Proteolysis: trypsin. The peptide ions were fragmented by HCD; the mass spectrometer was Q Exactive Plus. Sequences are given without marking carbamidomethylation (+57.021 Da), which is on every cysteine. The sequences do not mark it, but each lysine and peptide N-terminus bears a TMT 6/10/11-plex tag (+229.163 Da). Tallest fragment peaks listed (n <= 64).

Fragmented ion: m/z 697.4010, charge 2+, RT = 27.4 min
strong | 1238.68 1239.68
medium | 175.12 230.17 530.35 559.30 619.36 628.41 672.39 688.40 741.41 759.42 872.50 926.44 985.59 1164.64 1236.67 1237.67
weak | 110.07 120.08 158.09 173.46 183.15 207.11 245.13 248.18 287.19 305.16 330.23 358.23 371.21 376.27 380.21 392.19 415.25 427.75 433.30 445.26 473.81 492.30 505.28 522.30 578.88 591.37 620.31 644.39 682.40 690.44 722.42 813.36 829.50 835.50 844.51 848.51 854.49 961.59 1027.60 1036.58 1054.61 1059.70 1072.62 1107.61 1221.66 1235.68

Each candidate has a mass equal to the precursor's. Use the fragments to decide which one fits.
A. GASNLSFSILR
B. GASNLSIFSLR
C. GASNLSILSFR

GASNLSILSFR, option C.

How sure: near certain, 99%
Peak labels:
| m/z | ion |
|---|---|
| 759.42 | b6 |
| 872.50 | b7 |
| 230.17 | whole tag |
| 175.12 | y1 |
| 688.40 | prec-H2O(2+) |
| 985.59 | b8 |
| 559.30 | b4 |
| 741.41 | b6-H2O |
| 672.39 | b5 |
| 120.08 | immonium F |
| 1036.58 | y9 |
| 1072.62 | b9 |
| 392.19 | y3-NH3 |
| 854.49 | b7-H2O |
| 305.16 | y2-NH3 |
| 287.19 | b1 |
| 358.23 | b2 |
| 158.09 | y1-NH3 |
| 644.39 | a5 |
| 722.42 | y6 |
| 835.50 | y7 |
| 445.26 | b3 |
| 1107.61 | y10 |
| 1054.61 | b9-H2O |
| 330.23 | a2 |
| 844.51 | a7 |
| 522.30 | y4 |
| 505.28 | y4-NH3 |